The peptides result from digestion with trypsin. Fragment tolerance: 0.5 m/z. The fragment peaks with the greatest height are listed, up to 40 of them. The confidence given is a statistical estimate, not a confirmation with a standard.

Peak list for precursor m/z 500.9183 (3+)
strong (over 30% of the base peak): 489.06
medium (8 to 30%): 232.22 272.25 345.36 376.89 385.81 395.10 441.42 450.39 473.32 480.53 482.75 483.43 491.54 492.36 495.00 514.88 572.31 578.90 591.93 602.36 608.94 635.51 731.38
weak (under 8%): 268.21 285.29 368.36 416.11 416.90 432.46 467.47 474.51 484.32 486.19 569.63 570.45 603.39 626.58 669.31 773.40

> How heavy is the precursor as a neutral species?
Take the m/z, subtract 1.00728, multiply what remains by 3, and you get 1499.733 Da.

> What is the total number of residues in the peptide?
It contains 13 residues.

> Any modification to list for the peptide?
No modification to report.

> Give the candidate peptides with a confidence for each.
QRPGETTEEQIGR [almost certain, 99%]

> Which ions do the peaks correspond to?
y2 232.22; y3 345.36; y4 473.32; y5 602.36; y6 731.38; y7++ 416.90; y8++ 467.47; y11++ 608.94; b2 285.29; b6 669.31; b7++ 385.81; b8++ 450.39; b9++ 514.88; b10++ 578.90; b11++ 635.51; b2-NH3 268.21; b7-H2O++ 376.89; b8-H2O++ 441.42; p-H2O+++ 495.00; y4 M+1 474.51; y5 M+1 603.39

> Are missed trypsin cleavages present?
Count: 0.

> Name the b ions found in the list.
b2, b6, b7, b8, b9, b10 and b11.

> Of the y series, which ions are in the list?
y2, y3, y4, y5, y6, y7, y8 and y11.

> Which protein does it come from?
Niemann-Pick C1 protein (CGI_10004512, K1QD13), residues 2387 to 2399; it is shared, with other genes numbering 1.